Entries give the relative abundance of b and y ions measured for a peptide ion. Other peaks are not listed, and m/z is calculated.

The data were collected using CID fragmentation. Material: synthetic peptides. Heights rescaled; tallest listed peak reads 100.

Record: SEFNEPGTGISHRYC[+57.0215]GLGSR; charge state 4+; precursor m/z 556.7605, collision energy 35
-----
175.119, int 3 = y1
217.082, int 44 = b2
245.143, int 2 = y5++
262.151, int 4 = y2
319.172, int 3 = y3
323.496, int 1 = y8+++
325.158, int 1 = y6++
364.150, int 9 = b3
369.182, int 1 = y9+++
406.690, int 1 = y7++
432.257, int 2 = y4
454.895, int 3 = y12+++
471.557, int 4 = b13+++
478.193, int 5 = b4
484.740, int 4 = y8++
488.577, int 3 = y13+++
489.278, int 5 = y5
507.584, int 5 = y14+++
525.911, int 7 = b14+++
539.935, int 100 = y15+++
579.255, int 2 = b15+++
582.950, int 19 = y16+++
596.786, int 5 = y10++
598.262, int 1 = b16+++
607.236, int 8 = b5
628.781, int 1 = b12++
635.956, int 1 = b17+++
649.309, int 5 = y6
653.328, int 4 = y11++
681.838, int 7 = y12++
683.974, int 1 = b19+++
704.289, int 3 = b6
706.831, int 4 = b13++
713.001, int 4 = y19+++
732.362, int 2 = y13++
760.873, int 3 = y14++
761.310, int 3 = b7
788.363, int 1 = b14++
809.399, int 29 = y15++
812.372, int 2 = y7
862.358, int 1 = b8
868.378, int 1 = b15++
873.921, int 4 = y16++
896.889, int 1 = b16++
919.379, int 1 = b9
930.942, int 1 = y17++
953.431, int 1 = b17++
968.473, int 1 = y8
981.942, int 1 = b18++
1025.458, int 1 = b19++
1032.463, int 1 = b10
1119.495, int 1 = b11
1192.564, int 1 = y10
-----

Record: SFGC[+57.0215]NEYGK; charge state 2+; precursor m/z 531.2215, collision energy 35
-----
204.134, int 5 = y2
235.108, int 15 = b2
292.129, int 2 = b3
305.645, int 1 = y5++
367.198, int 5 = y3
385.661, int 1 = y6++
414.171, int 7 = y7++
452.160, int 2 = b4
487.705, int 6 = y8++
496.240, int 2 = y4
566.203, int 1 = b5
610.283, int 6 = y5
695.245, int 1 = b6
770.314, int 5 = y6
827.335, int 100 = y7
858.309, int 4 = b7
915.330, int 2 = b8
974.404, int 1 = y8
-----

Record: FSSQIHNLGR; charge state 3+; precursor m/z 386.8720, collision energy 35
-----
173.116, int 1 = y3++
175.119, int 12 = y1
230.137, int 1 = y4++
232.140, int 7 = y2
235.108, int 66 = b2
298.667, int 17 = y5++
322.140, int 1 = b3
345.224, int 9 = y3
350.674, int 9 = b6++
355.209, int 100 = y6++
459.267, int 24 = y4
506.270, int 82 = y9++
563.282, int 1 = b5
596.326, int 14 = y5
700.341, int 1 = b6
709.410, int 6 = y6
837.469, int 1 = y7
-----

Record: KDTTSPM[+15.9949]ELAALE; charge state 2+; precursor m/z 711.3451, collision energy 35
-----
244.129, int 1 = b2
261.145, int 15 = y2
332.182, int 6 = y3
345.177, int 1 = b3
389.176, int 1 = b7++
403.219, int 4 = y4
446.225, int 7 = b4
453.697, int 1 = b8++
510.239, int 1 = b9++
516.303, int 4 = y5
533.257, int 31 = b5
545.758, int 10 = b10++
581.276, int 57 = b11++
630.309, int 4 = b6
637.818, int 100 = b12++
645.345, int 3 = y6
777.345, int 2 = b7
792.381, int 1 = y7
889.434, int 23 = y8
906.387, int 5 = b8
976.466, int 7 = y9
1019.471, int 15 = b9
1077.513, int 1 = y10
1090.509, int 27 = b10
1161.546, int 47 = b11
1178.561, int 1 = y11
1274.630, int 5 = b12
1293.588, int 1 = y12
-----

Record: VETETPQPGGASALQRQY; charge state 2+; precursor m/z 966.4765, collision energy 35
-----
310.140, int 1 = y2
330.166, int 2 = b3
459.209, int 2 = b4
466.241, int 13 = y3
497.259, int 1 = y9++
560.256, int 11 = b5
574.296, int 3 = y11++
594.299, int 13 = y4
638.326, int 1 = y12++
657.309, int 1 = b6
686.852, int 30 = y13++
707.383, int 10 = y5
737.376, int 19 = y14++
778.421, int 7 = y6
785.368, int 23 = b7
801.897, int 6 = y15++
811.910, int 3 = b16++
865.453, int 15 = y7
875.940, int 29 = b17++
882.420, int 2 = b8
916.942, int 2 = y17++
936.490, int 5 = y8
939.442, int 5 = b9
993.511, int 5 = y9
996.463, int 1 = b10
1050.533, int 6 = y10
1067.500, int 8 = b11
1147.585, int 100 = y11
1154.532, int 3 = b12
1225.570, int 5 = b13
1275.644, int 3 = y12
1338.654, int 8 = b14
1372.697, int 56 = y13
1466.712, int 8 = b15
1473.745, int 9 = y14
1602.787, int 1 = y15
1622.813, int 5 = b16
1703.835, int 1 = y16
-----

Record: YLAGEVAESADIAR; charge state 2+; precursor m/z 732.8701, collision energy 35
-----
246.156, int 5 = y2
277.155, int 12 = b2
348.192, int 7 = b3
359.240, int 8 = y3
381.193, int 1 = y7++
405.213, int 2 = b4
416.712, int 1 = y8++
466.246, int 1 = y9++
474.267, int 18 = y4
530.767, int 1 = y10++
534.256, int 16 = b5
545.304, int 21 = y5
559.278, int 2 = y11++
594.796, int 12 = y12++
632.336, int 43 = y6
633.324, int 43 = b6
651.338, int 4 = y13++
704.361, int 19 = b7
761.379, int 47 = y7
832.416, int 100 = y8
833.404, int 55 = b8
920.436, int 8 = b9
931.484, int 59 = y9
991.473, int 8 = b10
1060.527, int 9 = y10
1106.500, int 6 = b11
1117.548, int 29 = y11
1188.585, int 38 = y12
1219.584, int 6 = b12
1290.621, int 3 = b13
1301.670, int 1 = y13
-----

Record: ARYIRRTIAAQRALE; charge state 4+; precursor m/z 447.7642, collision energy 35
-----
148.060, int 8 = y1
220.803, int 1 = b5+++
228.146, int 1 = b2
261.145, int 3 = y2
272.837, int 5 = b6+++
306.519, int 9 = b7+++
308.674, int 1 = y5++
330.701, int 2 = b5++
332.182, int 1 = y3
344.193, int 7 = y6++
344.214, int 7 = b8+++
367.893, int 12 = b9+++
391.572, int 11 = b10+++
408.751, int 2 = b6++
428.921, int 7 = y11+++
434.258, int 8 = b11+++
459.275, int 2 = b7++
466.616, int 5 = y12+++
486.292, int 12 = b12+++
486.777, int 12 = y9++
488.283, int 6 = y4
504.293, int 100 = b4
509.971, int 11 = b13+++
515.817, int 4 = b8++
520.970, int 10 = y13+++
547.666, int 20 = b14+++
551.336, int 3 = b9++
564.828, int 5 = y10++
573.004, int 1 = y14+++
586.854, int 5 = b10++
616.341, int 6 = y5
642.878, int 4 = y11++
650.883, int 5 = b11++
660.394, int 1 = b5
687.378, int 10 = y6
699.420, int 1 = y12++
758.416, int 5 = y7
764.453, int 1 = b13++
816.495, int 1 = b6
820.995, int 1 = b14++
871.500, int 3 = y8
972.547, int 1 = y9
-----

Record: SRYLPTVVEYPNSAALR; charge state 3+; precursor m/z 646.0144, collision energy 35
-----
204.106, int 1 = b3++
215.642, int 1 = y4++
244.140, int 1 = b2
259.158, int 1 = y5++
288.203, int 2 = y2
309.174, int 1 = b5++
316.180, int 1 = y6++
359.240, int 5 = y3
359.698, int 5 = b6++
364.706, int 23 = y7++
407.204, int 1 = b3
409.232, int 7 = b7++
430.277, int 3 = y4
446.238, int 31 = y8++
458.766, int 25 = b8++
510.759, int 7 = y9++
517.309, int 4 = y5
520.288, int 4 = b4
523.287, int 53 = b9++
560.293, int 15 = y10++
604.819, int 62 = b10++
609.828, int 2 = y11++
617.341, int 1 = b5
631.352, int 9 = y6
653.346, int 1 = b11++
660.351, int 1 = y12++
708.878, int 3 = y13++
710.367, int 4 = b12++
718.388, int 3 = b6
728.405, int 100 = y7
753.883, int 4 = b13++
765.420, int 1 = y14++
789.402, int 11 = b14++
817.457, int 18 = b7
824.920, int 7 = b15++
846.951, int 2 = y15++
891.468, int 35 = y8
916.525, int 10 = b8
925.002, int 1 = y16++
1020.511, int 17 = y9
1045.568, int 27 = b9
1119.579, int 3 = y10
1208.631, int 9 = b10
1218.648, int 1 = y11
1319.695, int 1 = y12
1419.727, int 1 = b12
-----

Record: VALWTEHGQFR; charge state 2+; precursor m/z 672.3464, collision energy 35
-----
284.197, int 11 = b3
322.187, int 11 = y2
322.667, int 11 = y5++
387.188, int 1 = y6++
419.216, int 1 = b7++
437.712, int 10 = y7++
450.246, int 7 = y3
470.276, int 10 = b4
507.267, int 52 = y4
511.756, int 23 = b9++
530.752, int 53 = y8++
571.324, int 5 = b5
585.291, int 1 = b10++
587.294, int 64 = y9++
622.812, int 36 = y10++
644.326, int 60 = y5
700.366, int 4 = b6
773.369, int 46 = y6
837.425, int 19 = b7
874.417, int 100 = y7
894.447, int 5 = b8
1022.505, int 42 = b9
1060.496, int 32 = y8
1169.574, int 6 = b10
1173.580, int 6 = y9
1244.617, int 1 = y10
-----

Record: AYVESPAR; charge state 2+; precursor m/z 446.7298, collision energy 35
-----
175.119, int 1 = y1
235.108, int 48 = b2
246.156, int 1 = y2
280.145, int 1 = y5++
329.680, int 24 = y6++
334.176, int 29 = b3
343.209, int 11 = y3
411.211, int 5 = y7++
430.241, int 32 = y4
463.219, int 12 = b4
550.251, int 5 = b5
559.283, int 71 = y5
647.304, int 1 = b6
658.352, int 100 = y6
718.341, int 1 = b7
821.415, int 1 = y7
-----

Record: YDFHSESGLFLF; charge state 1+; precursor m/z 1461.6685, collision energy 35
-----
563.225, int 3 = b4
650.257, int 2 = b5
683.376, int 1 = y6
779.299, int 5 = b6
812.419, int 1 = y7
866.332, int 6 = b7
899.451, int 1 = y8
923.353, int 7 = b8
1036.437, int 43 = b9
1036.510, int 43 = y9
1183.505, int 100 = b10
1183.578, int 100 = y10
1296.589, int 97 = b11
1298.605, int 1 = y11
-----

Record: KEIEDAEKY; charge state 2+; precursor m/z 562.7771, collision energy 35
-----
182.081, int 10 = y1
258.145, int 7 = b2
308.153, int 1 = b5++
310.176, int 23 = y2
313.145, int 1 = y5++
371.229, int 11 = b3
377.666, int 1 = y6++
434.208, int 2 = y7++
439.219, int 5 = y3
472.240, int 74 = b8++
498.730, int 1 = y8++
500.271, int 11 = b4
510.256, int 34 = y4
615.298, int 36 = b5
625.283, int 17 = y5
686.336, int 18 = b6
754.325, int 14 = y6
815.378, int 100 = b7
867.409, int 35 = y7
943.473, int 33 = b8
996.452, int 47 = y8
-----